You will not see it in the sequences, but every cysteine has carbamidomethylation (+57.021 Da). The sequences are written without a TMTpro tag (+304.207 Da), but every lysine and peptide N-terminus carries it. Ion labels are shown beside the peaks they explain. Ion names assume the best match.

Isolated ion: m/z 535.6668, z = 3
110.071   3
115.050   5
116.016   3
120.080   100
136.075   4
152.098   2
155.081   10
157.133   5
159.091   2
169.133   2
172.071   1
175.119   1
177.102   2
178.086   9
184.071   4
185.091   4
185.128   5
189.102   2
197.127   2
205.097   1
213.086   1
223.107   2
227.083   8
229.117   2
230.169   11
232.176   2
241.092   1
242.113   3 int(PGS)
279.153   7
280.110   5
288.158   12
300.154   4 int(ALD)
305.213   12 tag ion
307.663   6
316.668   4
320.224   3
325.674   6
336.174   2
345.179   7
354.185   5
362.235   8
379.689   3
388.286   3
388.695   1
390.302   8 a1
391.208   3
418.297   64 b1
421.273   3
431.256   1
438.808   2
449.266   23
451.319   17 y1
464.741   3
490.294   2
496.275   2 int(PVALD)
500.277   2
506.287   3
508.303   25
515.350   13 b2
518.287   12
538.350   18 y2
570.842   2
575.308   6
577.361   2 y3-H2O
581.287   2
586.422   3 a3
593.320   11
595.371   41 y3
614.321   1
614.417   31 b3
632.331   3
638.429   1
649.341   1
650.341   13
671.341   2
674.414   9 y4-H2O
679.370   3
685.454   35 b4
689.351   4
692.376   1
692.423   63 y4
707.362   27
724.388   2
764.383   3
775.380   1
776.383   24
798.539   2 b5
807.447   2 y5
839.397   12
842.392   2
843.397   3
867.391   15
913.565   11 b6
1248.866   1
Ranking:
* LPVALDPGSK (confidence 99%)
Formula: C61[13C]14H127N13[15N]4O20
Calculated mass: 1603.9794 Da
Error: -0.5 ppm
Bonds covered: 9 of 9
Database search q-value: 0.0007
Species: Rattus norvegicus
Measured neutral mass: 1603.979 Da
Stretches of unproven order: none

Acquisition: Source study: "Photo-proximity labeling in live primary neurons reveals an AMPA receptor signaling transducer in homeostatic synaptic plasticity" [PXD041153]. The sample analysed here came from Rattus norvegicus. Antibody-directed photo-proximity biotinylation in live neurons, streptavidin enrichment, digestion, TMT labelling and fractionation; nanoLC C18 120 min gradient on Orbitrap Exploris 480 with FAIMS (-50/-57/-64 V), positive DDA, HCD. Experimental condition: material: primary neurons. Cleaved with trypsin. The instrument in this experiment was Orbitrap Exploris 480. Fragments with a clear isotope pattern were recalculated as singly charged ions.